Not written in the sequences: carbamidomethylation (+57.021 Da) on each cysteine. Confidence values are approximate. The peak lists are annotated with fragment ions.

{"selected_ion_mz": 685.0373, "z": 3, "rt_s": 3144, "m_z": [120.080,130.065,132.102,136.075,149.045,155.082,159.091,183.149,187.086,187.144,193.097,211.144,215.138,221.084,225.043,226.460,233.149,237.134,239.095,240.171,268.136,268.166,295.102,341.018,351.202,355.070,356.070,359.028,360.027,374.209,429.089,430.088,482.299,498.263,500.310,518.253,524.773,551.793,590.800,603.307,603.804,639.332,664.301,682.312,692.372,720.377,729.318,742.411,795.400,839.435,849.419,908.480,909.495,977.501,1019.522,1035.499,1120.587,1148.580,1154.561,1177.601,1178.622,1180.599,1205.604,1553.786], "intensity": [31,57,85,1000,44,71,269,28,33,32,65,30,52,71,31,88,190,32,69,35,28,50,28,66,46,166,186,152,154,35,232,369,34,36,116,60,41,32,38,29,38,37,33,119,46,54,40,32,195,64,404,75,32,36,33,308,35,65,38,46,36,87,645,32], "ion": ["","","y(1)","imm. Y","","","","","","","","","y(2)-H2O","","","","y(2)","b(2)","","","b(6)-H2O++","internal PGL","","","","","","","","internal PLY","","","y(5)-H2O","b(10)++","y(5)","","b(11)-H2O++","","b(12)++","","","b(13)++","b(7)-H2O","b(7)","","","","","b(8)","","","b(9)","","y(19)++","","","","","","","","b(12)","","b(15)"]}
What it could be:
- VHAASSELLSANPLYPGLTL - 0.99
Modifications: none
Molecular formula: C93H149N23O29
Calculated mass: 2052.0892 Da
Precursor error: +0.4 ppm
Explained intensity: 35%
Backbone bonds with an ion: 11 of 19
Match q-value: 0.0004
Residues the ladder does not order: A3-E7, A11-N12, L14-Y15, P16-L18

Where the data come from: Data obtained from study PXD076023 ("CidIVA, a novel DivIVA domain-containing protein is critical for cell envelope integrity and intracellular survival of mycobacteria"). Proteins were cut into peptides with trypsin. Peptides were fragmented with HCD and the spectra were recorded on orbitrap.